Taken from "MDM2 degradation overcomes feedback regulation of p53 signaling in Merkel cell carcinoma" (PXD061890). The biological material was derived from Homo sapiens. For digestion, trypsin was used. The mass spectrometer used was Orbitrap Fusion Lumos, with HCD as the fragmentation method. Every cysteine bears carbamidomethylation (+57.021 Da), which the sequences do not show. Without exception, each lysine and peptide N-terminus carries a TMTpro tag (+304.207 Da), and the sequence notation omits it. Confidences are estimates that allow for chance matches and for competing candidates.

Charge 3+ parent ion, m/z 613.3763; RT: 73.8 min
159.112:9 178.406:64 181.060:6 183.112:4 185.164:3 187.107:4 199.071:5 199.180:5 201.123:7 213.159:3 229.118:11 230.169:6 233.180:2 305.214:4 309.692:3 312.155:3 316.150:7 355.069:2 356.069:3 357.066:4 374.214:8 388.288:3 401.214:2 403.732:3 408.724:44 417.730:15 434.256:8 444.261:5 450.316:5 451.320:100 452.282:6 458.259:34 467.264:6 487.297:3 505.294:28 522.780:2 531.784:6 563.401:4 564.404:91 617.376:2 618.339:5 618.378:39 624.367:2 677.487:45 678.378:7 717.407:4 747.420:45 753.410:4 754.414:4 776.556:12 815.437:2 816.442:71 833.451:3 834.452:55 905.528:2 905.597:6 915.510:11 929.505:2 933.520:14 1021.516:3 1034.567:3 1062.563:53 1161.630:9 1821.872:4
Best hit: EALESVEVLIK
Estimated probability: 99%
PTMs: only the fixed ones | Chemical formula: C71[13C]14H146N14[15N]4O25 | Precursor mass error: +0.7 ppm | Cleavages seen: 10 of 10 | Source protein: Cytoskeleton-associated protein 5 (CKAP5, Q14008) | Location: 298-308 | Taxon: Homo sapiens
Identified fragments: 451.320 y1 | 564.404 y2 | 677.487 y3 | 776.556 y4 | 905.597 y5 | 434.256 b1 | 505.294 b2 | 618.378 b3 | 747.420 b4 | 834.452 b5 | 933.520 b6 | 1062.563 b7 | 1161.630 b8 | 816.442 b5-H2O | 915.510 b6-H2O | 905.528 a6 | 1034.567 a7 | 159.112 SV-CO internal | 185.164 VL-CO internal | 187.107 SV internal | 201.123 VE-CO internal | 213.159 VL internal | 229.118 VE internal | 316.150 ESV internal | 305.214 intact tag